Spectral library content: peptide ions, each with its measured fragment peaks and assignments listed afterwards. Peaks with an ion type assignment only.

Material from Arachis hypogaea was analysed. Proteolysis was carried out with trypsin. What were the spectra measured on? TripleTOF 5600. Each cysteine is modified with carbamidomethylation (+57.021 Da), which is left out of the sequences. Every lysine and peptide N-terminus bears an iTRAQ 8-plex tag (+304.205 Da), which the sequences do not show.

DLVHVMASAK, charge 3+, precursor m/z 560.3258
110.072 100 immonium H
305.208 19 cleaved tag
420.235 79 b1
434.756 7 b5^2
451.314 60 y1
505.327 11 a2
522.356 11 y2
533.314 65 b2
604.389 15 a3
609.377 13 y3
632.394 75 b3
680.435 7 y4
769.446 32 b4
Posterior probability: 99%